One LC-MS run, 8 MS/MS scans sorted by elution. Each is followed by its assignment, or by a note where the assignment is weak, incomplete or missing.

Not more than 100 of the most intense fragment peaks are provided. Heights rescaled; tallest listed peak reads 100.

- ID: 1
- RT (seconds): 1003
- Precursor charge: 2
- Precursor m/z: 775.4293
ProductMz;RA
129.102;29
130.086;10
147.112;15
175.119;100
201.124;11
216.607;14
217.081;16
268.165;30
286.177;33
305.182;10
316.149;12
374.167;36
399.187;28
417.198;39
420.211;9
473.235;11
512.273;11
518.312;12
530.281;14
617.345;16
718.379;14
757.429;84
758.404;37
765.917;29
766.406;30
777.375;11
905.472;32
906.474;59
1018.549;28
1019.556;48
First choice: ISDTIIKNDKDSAK isolated at M+2 (90%)
Source protein: DUF8175 domain-containing protein (FRAAL0038, Q0RUL8)
Measured neutral mass: 1548.844 Da (M+2 peak)
Order not fixed by the main ion series: I1-S2, N8-K10, S12-A13
Annotated peaks:
ion	m/z
y1-H2O	129.102
y1-NH3	130.086
y1	147.112
b2	201.124
y3	305.182
b3	316.149
b4-H2O	399.187
b4	417.198
y4	420.211
b5-H2O	512.273
b5	530.281
prec-NH3 2+	765.917
y7	777.375
y8	905.472
y8 isotope	906.474
y9	1018.549
y9 isotope	1019.556

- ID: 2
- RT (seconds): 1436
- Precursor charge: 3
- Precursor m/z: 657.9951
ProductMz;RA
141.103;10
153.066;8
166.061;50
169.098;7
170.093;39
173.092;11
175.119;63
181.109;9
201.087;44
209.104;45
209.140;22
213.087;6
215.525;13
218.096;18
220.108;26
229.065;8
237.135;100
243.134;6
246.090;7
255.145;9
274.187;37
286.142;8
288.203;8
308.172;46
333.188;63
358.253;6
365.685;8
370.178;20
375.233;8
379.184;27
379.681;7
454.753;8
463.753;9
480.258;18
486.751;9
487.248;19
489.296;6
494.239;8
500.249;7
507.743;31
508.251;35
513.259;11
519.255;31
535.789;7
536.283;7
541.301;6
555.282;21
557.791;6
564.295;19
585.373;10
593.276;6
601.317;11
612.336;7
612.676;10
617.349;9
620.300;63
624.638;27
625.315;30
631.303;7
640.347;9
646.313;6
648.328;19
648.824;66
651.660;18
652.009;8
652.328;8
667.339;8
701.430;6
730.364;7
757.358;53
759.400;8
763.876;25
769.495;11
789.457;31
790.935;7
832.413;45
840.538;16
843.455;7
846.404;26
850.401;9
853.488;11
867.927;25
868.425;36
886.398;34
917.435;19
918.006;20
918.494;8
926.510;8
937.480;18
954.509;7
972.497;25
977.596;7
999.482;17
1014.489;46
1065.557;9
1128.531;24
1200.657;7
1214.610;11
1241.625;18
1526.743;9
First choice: VHAHGEVLELEHTADGTR isolated at M+1 (99%)
Source protein: GTPase HflX (hflX, Q0RDY0)
Measured neutral mass: 1970.963 Da (M+1 peak)
Order not fixed by the main ion series: G5-E6, A14-D15, G16-T17
Annotated peaks:
ion	m/z
internal TA	173.092
y1	175.119
internal HA-CO	181.109
internal HA	209.104
a2	209.140
b2	237.135
internal LE	243.134
internal GEV	286.142
b3	308.172
y3	333.188
b7 2+	365.685
y7-H2O 2+	370.178
y7 2+	379.184
b9 2+	486.751
b9 2+ isotope	487.248
y9 2+	500.249
y5	519.255
y6	620.300
y17 3+	624.638
b6	631.303
prec-H2O 3+	651.660
b12-H2O 2+	667.339
b7	730.364
y7	757.358
y14 2+	763.876
y15 2+	832.413
b8	843.455
y16 2+	867.927
y16 2+ isotope	868.425
y8	886.398
b9	972.497
y9	999.482
y10	1128.531
b11	1214.610
y11	1241.625
y14	1526.743

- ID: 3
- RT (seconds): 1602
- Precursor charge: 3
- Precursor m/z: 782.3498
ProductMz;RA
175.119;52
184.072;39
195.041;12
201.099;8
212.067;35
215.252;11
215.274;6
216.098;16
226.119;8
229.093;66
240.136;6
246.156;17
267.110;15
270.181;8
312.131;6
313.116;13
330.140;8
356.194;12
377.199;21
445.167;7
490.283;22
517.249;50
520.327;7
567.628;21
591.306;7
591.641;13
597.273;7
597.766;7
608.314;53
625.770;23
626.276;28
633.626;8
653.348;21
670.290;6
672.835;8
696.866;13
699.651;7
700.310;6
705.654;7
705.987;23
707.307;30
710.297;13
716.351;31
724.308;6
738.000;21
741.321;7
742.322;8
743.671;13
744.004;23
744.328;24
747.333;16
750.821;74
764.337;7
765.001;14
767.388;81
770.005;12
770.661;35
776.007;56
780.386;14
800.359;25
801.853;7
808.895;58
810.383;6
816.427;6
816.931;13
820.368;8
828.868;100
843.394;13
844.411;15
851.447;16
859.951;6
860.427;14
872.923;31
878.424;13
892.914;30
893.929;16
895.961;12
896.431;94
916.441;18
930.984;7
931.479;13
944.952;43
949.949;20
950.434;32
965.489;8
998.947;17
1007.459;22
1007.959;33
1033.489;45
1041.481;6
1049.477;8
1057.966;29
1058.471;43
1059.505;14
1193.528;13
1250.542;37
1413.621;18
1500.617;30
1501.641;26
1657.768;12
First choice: NNTDNKGVSYGC[Carbamidomethyl]HENYLMAR isolated at M+2 (99%)
Source protein: Proteasome accessory factor PafA2 (FRAAL2870, Q0RLU0)
Measured neutral mass: 2344.028 Da (M+2 peak)
Order not fixed by the main ion series: none
Annotated peaks:
ion	m/z
y1	175.119
a2	201.099
b2-NH3	212.067
internal NT	216.098
b2	229.093
y2	246.156
internal HE	267.110
b3-H2O	312.131
b3-NH3	313.116
b3	330.140
y3	377.199
b4	445.167
y4	490.283
y8 2+	517.249
y9 2+	597.273
y10 2+	625.770
y10 2+ isotope	626.276
y5	653.348
b6-NH3	670.290
y18 3+	705.654
y18 3+ isotope	705.987
y11 2+	707.307
b13 2+	724.308
y12-NH3 2+	742.322
y19 3+	743.671
y19 3+ isotope	744.004
b7	744.328
y12 2+	750.821
y6	767.388
prec-NH3 3+	776.007
y13 2+	800.359
y14-NH3 2+	820.368
y14 2+	828.868
b8	843.394
y7-H2O	878.424
y15 2+	892.914
y7	896.431
y16 2+	949.949
y17-NH3 2+	998.947
y17 2+	1007.459
y17 2+ isotope	1007.959
y8	1033.489
y18-NH3 2+	1049.477
y18 2+	1057.966
y18 2+ isotope	1058.471
y9	1193.528
y10	1250.542
y11	1413.621
y12	1500.617

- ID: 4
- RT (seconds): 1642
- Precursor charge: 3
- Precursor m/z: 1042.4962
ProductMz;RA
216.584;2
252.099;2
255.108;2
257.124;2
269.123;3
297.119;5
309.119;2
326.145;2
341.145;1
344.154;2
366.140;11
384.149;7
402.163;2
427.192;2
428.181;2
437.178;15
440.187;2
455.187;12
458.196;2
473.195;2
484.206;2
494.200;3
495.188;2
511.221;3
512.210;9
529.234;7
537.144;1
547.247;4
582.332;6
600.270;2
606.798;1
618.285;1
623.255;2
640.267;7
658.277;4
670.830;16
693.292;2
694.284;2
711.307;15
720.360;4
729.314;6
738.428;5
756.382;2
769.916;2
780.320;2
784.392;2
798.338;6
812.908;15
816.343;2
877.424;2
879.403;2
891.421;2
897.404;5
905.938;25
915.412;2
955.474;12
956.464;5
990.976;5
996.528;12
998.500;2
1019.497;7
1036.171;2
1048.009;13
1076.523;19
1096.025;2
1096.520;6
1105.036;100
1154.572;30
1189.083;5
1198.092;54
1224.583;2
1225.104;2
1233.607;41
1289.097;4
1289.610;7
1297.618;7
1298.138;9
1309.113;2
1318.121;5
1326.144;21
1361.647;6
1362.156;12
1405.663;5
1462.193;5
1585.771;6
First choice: EAGGSAGQASVGGGGAVGEGGAVGATDEERPAPAAR isolated at M+2 (99%)
Source protein: ANTAR domain-containing protein (FRAAL6040, Q0RD10)
Measured neutral mass: 3124.467 Da (M+2 peak)
Order not fixed by the main ion series: E1-A2, G3-S5, G21-A22, G24-A25, T26-D27, P31-R36
Annotated peaks:
ion	m/z
internal AGQ	257.124
b4-H2O	297.119
internal SAGQ	344.154
b5-H2O	384.149
b5	402.163
b6-H2O	455.187
b6	473.195
b7-H2O	512.210
y6	582.332
y11 2+	606.798
b8-H2O	640.267
b8	658.277
y13 2+	670.830
b9-H2O	711.307
y14 2+	720.360
b9	729.314
y7	738.428
y16 2+	784.392
b10-H2O	798.338
y17 2+	812.908
b10	816.343
y18 2+	877.424
b11-H2O	897.404
y19 2+	905.938
b11	915.412
y20 2+	955.474
y21 2+	990.976
y9	996.528
y22 2+	1019.497
prec-NH3 3+	1036.171
y23 2+	1048.009
y24 2+	1076.523
y25-H2O 2+	1096.025
y25-NH3 2+	1096.520
y25 2+	1105.036
y26 2+	1154.572
y27-H2O 2+	1189.083
y27 2+	1198.092
y28-H2O 2+	1224.583
y28-NH3 2+	1225.104
y28 2+	1233.607
y29-NH3 2+	1289.097
y29-NH3 2+ isotope	1289.610
y29 2+	1297.618
y30 2+	1326.144
y31 2+	1361.647
y31 2+ isotope	1362.156
y34 2+	1462.193

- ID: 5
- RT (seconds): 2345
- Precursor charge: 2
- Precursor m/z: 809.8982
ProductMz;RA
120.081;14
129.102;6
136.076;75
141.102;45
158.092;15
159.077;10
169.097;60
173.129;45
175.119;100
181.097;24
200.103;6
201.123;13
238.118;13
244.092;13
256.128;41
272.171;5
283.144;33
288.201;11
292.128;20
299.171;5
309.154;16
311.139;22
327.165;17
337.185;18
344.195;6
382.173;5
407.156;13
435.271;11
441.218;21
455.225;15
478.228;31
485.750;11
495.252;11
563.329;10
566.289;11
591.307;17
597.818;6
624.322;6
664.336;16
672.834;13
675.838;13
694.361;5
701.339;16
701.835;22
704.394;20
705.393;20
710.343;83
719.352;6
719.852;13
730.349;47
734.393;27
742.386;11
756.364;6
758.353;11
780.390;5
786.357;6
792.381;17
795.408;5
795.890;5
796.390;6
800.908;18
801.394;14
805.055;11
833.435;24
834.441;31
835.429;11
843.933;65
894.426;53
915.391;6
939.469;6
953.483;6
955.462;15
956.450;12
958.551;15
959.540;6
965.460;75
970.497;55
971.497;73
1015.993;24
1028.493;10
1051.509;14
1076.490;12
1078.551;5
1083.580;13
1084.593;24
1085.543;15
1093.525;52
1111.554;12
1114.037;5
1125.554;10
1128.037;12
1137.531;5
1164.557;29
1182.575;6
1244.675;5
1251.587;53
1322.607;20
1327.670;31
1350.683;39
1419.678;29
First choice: YQDQLHELISTDR isolated at M+1 (65%) or YQDQ[Deamidated]LHELISTDR (30%)
The 1 Da shift has two readings: isotope or deamidation.
Source protein: methionine--tRNA ligase (metG, Q0RS10)
Measured neutral mass: 1617.782 Da (M+1 peak)
Annotated peaks for the first candidate:
ion	m/z
imm. Y	136.076
y1-NH3	158.092
y1	175.119
b2	292.128
b3	407.156
y4	478.228
y8 2+	485.750
y5	591.307
y10-NH3 2+	597.818
y6	704.394
y6 isotope	705.393
y12-NH3 2+	719.352
y12-NH3 2+ isotope	719.852
y7	833.435
y7 isotope	834.441
y8	970.497
y8 isotope	971.497
y9	1083.580

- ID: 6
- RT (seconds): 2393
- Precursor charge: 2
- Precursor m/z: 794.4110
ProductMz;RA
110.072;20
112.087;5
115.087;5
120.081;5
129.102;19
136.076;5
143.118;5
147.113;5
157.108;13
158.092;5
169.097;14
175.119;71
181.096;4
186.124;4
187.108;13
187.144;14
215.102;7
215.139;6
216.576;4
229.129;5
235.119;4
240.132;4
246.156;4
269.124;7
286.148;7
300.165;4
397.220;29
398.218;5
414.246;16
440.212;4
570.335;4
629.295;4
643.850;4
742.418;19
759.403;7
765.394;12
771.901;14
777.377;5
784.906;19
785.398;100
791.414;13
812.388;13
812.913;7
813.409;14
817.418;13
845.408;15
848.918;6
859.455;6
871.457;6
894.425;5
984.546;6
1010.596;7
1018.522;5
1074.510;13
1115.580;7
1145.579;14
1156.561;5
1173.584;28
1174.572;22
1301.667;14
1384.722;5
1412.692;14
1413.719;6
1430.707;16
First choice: REWMIETAGVPAAR isolated at M+1 (99%)
Source protein: 3-oxoacyl-[acyl-carrier-protein] reductase (FRAAL3528, Q0RJY9)
Measured neutral mass: 1586.807 Da (M+1 peak)
Order not fixed by the main ion series: T7-A8, P11-A12
Annotated peaks:
ion	m/z
imm. R-NH3	112.087
y1-H2O	157.108
y1-NH3	158.092
internal PA	169.097
y1	175.119
y2-NH3	229.129
internal PAA	240.132
y2	246.156
b2-NH3	269.124
b2	286.148
y3-NH3	300.165
y4-NH3	397.220
y4	414.246
y6	570.335
y8	742.418
prec-H2O 2+	784.906
prec-NH3 2+	785.398
b6	845.408
y9	871.457
y10	984.546
b9	1074.510
y11	1115.580
a10	1145.579
b10-NH3	1156.561
b10	1173.584
y12	1301.667
b13	1412.692
y13	1430.707

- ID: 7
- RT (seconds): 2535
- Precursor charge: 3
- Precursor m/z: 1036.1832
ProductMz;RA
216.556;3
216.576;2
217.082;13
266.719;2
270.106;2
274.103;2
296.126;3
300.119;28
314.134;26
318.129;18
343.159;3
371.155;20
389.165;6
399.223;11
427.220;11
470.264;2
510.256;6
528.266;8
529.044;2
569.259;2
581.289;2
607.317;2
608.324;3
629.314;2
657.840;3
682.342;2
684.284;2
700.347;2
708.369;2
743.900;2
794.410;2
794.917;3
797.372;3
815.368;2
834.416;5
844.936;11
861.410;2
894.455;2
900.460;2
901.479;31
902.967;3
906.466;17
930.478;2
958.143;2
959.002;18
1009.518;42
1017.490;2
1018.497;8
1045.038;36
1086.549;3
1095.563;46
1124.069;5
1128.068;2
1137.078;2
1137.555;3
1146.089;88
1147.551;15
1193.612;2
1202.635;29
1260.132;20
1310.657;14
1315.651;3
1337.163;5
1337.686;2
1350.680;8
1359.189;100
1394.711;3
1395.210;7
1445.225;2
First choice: TDTAPTDITTATDITTATGAATGTGRGPAATAR isolated at M+1 (99%)
Source protein: Acetylglutamate kinase (argB, Q0RFA8)
Measured neutral mass: 3105.528 Da (M+1 peak)
Order not fixed by the main ion series: T1-D2, G19-R33
Annotated peaks:
ion	m/z
b2	217.082
internal PTD-H2O	296.126
b3-H2O	300.119
internal PTD	314.134
b3	318.129
b4-H2O	371.155
b4	389.165
internal PTDI	427.220
y10-H2O 2+	470.264
internal PTDIT	528.266
b6-H2O	569.259
internal PTDITT	629.314
y15 2+	657.840
b7-H2O	684.284
y16 2+	708.369
y17 2+	743.900
y18 2+	794.410
y18 2+ isotope	794.917
b8-H2O	797.372
b8	815.368
y19 2+	844.936
y20 2+	901.479
y21 2+	959.002
y22 2+	1009.518
b10	1017.490
b10 isotope	1018.497
y23 2+	1045.038
y24-H2O 2+	1086.549
y24 2+	1095.563
y25-H2O 2+	1137.078
y25-NH3 2+	1137.555
y25 2+	1146.089
y26-H2O 2+	1193.612
y26 2+	1202.635
y27 2+	1260.132
y28 2+	1310.657
y29-NH3 2+	1350.680
y29 2+	1359.189
y30 2+	1394.711
y30 2+ isotope	1395.210
y31 2+	1445.225

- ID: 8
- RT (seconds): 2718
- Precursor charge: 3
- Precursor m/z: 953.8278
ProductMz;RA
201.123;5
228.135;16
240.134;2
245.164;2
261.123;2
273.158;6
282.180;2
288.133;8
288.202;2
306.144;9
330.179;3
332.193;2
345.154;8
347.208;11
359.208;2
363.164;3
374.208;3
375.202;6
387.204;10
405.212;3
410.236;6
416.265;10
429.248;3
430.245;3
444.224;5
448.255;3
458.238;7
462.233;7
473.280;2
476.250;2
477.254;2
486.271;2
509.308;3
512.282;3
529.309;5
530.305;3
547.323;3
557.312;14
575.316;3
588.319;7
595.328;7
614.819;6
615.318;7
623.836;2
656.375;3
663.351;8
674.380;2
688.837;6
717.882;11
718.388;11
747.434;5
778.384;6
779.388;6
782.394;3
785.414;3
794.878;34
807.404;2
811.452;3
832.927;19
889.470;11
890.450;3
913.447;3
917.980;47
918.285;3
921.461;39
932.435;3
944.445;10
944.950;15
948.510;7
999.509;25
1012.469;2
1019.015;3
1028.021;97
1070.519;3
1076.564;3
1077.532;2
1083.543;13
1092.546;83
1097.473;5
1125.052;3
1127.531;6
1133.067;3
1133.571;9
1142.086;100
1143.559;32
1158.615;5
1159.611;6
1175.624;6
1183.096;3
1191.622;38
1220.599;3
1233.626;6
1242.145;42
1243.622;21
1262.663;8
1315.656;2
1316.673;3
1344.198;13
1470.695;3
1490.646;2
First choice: GIGFTVVEGYGLTETSAPAAANRPHSVR isolated at M+2 (99%)
Source protein: Acyl-CoA synthetase (FRAAL5098, Q0RFK5)
Measured neutral mass: 2858.462 Da (M+2 peak)
Order not fixed by the main ion series: G1-I2, T15-S16, P18-R23, P24-R28
Annotated peaks:
ion	m/z
internal TV	201.123
b3	228.135
internal APA	240.134
internal GFT-H2O	288.133
internal GFT	306.144
a4	347.208
b4	375.202
internal GFTV	405.212
a5	448.255
b5-H2O	458.238
b5	476.250
a6	547.323
b6-H2O	557.312
b6	575.316
y11 2+	588.319
y5	595.328
y12-NH3 2+	615.318
y12 2+	623.836
b7-H2O	656.375
b7	674.380
y14 2+	717.882
y14 2+ isotope	718.388
y15 2+	782.394
b8-H2O	785.414
y16 2+	832.927
y17 2+	889.470
y18 2+	917.980
y19 2+	999.509
y20-H2O 2+	1019.015
y20 2+	1028.021
y21-H2O 2+	1083.543
y21 2+	1092.546
y22-H2O 2+	1133.067
y22-NH3 2+	1133.571
y22 2+	1142.086
y11-NH3	1158.615
y11-NH3 isotope	1159.611
y11	1175.624
y23-NH3 2+	1183.096
y23 2+	1191.622
y24-NH3 2+	1233.626
y24 2+	1242.145
y25 2+	1315.656
y13-NH3	1316.673
y26 2+	1344.198

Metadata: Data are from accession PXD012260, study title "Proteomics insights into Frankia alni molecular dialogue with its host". The sample was taken from Frankia alni ACN14a. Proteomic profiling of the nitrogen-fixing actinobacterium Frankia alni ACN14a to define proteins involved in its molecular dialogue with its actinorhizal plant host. Recorded for this sample: strain: ACN14a. Proteins were cut into peptides with trypsin. Instrument of acquisition: Q Exactive.